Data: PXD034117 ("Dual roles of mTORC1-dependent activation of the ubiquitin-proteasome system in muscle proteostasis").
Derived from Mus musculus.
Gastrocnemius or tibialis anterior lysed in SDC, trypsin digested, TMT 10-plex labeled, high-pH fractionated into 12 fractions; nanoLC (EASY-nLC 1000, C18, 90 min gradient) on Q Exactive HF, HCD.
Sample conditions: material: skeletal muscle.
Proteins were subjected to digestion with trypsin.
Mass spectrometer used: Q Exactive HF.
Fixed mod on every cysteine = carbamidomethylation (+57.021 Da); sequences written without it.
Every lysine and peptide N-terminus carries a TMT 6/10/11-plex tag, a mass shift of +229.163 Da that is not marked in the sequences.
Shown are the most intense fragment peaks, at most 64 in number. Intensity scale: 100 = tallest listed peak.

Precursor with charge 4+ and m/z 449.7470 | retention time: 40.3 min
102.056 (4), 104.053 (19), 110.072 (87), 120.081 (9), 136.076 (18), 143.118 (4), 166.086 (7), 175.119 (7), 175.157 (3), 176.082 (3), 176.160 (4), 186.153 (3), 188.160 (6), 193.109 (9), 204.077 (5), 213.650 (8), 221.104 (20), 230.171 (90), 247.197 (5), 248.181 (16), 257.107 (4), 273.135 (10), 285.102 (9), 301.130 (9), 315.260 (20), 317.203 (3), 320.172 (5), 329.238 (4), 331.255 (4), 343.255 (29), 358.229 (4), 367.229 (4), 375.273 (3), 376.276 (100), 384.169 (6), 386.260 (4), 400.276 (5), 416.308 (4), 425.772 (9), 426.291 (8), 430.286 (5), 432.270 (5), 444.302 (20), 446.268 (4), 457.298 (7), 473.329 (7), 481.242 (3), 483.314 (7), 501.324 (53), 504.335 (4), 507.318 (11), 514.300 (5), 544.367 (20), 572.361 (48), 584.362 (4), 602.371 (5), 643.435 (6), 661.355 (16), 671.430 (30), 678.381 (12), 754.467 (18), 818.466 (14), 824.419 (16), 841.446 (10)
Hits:
1) LTGAVM[+15.9949]HYGNMK - high
Calculated monoisotopic mass: 1794.9526 Da
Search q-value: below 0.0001
Order not shown by the fragments: G9-N10
Fragment assignments: 104.053 is M immonium, 110.072 is H immonium, 136.076 is Y immonium, 230.171 is tag ion, 257.107 is internal M[+15.9949]H-CO, 273.135 is internal HY-CO, 285.102 is internal M[+15.9949]H, 301.130 is internal HY, 315.260 is a1, 343.255 is b1, 376.276 is y1, 384.169 is internal VM[+15.9949]H, 416.308 is a2, 426.291 is b2-H2O, 444.302 is b2, 473.329 is a3, 481.242 is y6-NH3++, 483.314 is b3-H2O, 501.324 is b3, 507.318 is y2, 544.367 is a4, 572.361 is b4, 643.435 is a5, 661.355 is y4-NH3, 671.430 is b5, 678.381 is y4, 754.467 is b6-CH4SO, 818.466 is b6, 824.419 is y5-NH3, 841.446 is y5